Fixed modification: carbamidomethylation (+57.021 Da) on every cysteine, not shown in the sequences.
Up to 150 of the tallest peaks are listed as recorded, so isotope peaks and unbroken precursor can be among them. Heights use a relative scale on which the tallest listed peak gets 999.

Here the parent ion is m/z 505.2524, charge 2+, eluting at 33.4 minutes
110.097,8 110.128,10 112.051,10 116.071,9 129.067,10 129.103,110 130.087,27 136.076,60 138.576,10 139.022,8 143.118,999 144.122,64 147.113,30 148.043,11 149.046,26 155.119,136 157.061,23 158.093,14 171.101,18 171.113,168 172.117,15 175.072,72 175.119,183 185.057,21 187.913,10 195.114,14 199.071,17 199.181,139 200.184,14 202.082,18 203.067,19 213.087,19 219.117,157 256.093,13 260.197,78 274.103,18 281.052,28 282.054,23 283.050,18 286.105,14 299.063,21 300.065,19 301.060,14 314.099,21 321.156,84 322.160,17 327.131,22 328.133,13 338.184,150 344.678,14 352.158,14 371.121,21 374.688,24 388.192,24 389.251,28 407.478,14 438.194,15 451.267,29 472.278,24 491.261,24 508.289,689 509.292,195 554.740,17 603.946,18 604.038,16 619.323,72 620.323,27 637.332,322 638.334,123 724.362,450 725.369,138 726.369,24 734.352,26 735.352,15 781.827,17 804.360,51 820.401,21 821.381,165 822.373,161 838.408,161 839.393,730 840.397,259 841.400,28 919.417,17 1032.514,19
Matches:
  GLN[Deamidated]SEGLYR 0.99
Modified residues: deamidation on N3
Molecular formula: C43H68N12O16
Backbone bonds with an ion: 7 of 8
From protein: N-chimaerin (CHN1, P15882)
Order taken from the database: G1-L2
Identified fragments:
- y1, 175.119
- y2, 338.184
- y3, 451.267
- y4, 508.289
- y5, 637.332
- y6, 724.362
- y7, 839.393
- b2, 171.113
- y1-NH3, 158.093
- y2-NH3, 321.156
- y4-NH3, 491.261
- y5-H2O, 619.323
- y7-H2O, 821.381
- y7-NH3, 822.373
- a2, 143.118
- int N[Deamidated]S-CO, 175.072
- int N[Deamidated]S-H2O, 185.057
- int N[Deamidated]S, 203.067
- int SEG-H2O, 256.093
- int SEG, 274.103
- Y immonium, 136.076
- a2 13C, 144.122
- b2 13C, 172.117
- y2-NH3 13C, 322.160
- y4 13C, 509.292
- y5-H2O 13C, 620.323
- y5 13C, 638.334
- y6 13C, 725.369
- y6 13C2, 726.369
- y7 13C, 840.397
- y7 13C2, 841.400

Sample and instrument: The origin of the sample is Homo sapiens. Proteins were digested with trypsin. Precursors were fragmented using HCD.